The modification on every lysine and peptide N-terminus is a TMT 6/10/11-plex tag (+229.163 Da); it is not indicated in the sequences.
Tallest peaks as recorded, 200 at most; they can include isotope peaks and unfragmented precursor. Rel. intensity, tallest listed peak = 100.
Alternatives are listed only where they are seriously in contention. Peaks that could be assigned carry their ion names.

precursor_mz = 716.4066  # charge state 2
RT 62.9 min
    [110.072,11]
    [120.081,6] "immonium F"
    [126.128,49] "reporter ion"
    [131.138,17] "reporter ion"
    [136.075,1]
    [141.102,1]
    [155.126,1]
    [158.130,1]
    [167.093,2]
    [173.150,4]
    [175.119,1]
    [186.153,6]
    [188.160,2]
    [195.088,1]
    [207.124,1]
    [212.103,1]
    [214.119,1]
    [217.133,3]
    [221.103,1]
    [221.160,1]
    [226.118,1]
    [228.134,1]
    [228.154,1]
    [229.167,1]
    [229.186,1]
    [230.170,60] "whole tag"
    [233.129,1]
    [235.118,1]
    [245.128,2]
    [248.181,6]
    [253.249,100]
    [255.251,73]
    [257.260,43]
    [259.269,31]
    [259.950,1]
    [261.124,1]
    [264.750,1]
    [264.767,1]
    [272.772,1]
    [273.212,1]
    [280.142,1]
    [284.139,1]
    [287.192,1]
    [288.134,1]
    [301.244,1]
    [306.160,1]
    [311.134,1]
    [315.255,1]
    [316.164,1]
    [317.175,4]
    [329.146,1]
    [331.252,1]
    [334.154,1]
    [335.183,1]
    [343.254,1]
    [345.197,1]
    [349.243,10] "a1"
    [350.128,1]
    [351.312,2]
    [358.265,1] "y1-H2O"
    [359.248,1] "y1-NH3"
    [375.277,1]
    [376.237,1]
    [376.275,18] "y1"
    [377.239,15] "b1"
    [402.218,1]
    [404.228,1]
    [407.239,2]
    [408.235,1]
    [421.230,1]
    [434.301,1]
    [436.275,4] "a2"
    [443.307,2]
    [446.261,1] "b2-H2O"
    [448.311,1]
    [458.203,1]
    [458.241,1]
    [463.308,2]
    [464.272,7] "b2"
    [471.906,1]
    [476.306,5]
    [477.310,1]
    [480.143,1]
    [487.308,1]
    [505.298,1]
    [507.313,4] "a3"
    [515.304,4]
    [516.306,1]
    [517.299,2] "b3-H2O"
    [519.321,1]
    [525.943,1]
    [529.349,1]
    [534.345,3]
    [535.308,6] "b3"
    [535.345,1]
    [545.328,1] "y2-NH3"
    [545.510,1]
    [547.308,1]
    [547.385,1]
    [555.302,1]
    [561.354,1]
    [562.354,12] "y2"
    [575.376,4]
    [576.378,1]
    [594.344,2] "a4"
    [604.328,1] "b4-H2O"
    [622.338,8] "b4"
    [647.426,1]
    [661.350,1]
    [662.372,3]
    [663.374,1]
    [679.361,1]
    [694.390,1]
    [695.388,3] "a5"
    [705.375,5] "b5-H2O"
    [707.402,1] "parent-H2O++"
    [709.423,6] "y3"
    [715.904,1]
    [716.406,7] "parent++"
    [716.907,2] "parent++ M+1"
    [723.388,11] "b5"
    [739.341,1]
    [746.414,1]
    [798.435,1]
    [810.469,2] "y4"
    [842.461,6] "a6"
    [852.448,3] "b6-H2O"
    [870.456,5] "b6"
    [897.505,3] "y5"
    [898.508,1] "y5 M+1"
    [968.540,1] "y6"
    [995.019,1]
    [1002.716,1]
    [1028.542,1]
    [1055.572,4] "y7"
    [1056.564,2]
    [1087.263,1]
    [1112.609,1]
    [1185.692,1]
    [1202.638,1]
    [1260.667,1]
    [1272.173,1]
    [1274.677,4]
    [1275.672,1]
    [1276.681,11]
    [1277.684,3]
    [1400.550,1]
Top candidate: FSASTFWK (prob. 0.99)
Molecular formula: C64[13C]8H104N12[15N]2O16 | Calculated monoisotopic mass: 1430.7964 Da | Precursor error: +1.6 ppm | Bonds covered: 7 of 7 | Precursor neutral mass: 1430.799 Da | Stretches of unproven order: none

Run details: This one is from Lathyrus oleraceus subsp. oleraceus. Conditions of this sample: material: seed protein isolate. The proteins had been digested by trypsin. Instrument for these spectra: Q Exactive.